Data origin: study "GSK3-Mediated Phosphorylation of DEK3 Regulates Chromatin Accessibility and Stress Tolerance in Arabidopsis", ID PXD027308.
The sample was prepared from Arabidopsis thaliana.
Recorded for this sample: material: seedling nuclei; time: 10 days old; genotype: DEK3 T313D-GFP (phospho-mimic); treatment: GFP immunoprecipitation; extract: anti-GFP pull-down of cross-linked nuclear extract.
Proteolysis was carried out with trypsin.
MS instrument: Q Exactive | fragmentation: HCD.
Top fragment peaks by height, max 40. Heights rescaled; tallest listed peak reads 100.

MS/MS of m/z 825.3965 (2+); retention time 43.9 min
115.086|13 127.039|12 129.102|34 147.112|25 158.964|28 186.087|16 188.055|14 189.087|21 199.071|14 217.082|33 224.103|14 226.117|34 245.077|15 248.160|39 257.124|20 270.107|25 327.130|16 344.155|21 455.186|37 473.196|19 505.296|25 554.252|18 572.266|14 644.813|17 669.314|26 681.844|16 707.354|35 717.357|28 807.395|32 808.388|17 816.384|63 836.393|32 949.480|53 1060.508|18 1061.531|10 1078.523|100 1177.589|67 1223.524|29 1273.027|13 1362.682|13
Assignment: ESAGQVELESDKETK
Confidence in the match: 99%
Formula: C67H112N18O30 | Share of listed intensity explained: 76% | Neutral mass: 1648.778 Da | Residues whose order the peaks leave open: E1-S2, G4-Q5, S10-D11, K12-E13
Labelled peaks:
129.102: y1-H2O
147.112: y1
186.087: int(GQ)
189.087: a2
199.071: b2-H2O
217.082: b2
248.160: y2
257.124: int(AGQ)
270.107: b3-H2O
327.130: b4-H2O
344.155: int(SAGQ)
455.186: b5-H2O
473.196: b5
505.296: y4
554.252: b6-H2O
572.266: b6
644.813: y11-NH3^2
681.844: y12^2
707.354: y6
717.357: y13^2
816.384: precursor-H2O^2
836.393: y7
949.480: y8
1060.508: y9-H2O
1078.523: y9
1177.589: y10
1362.682: y12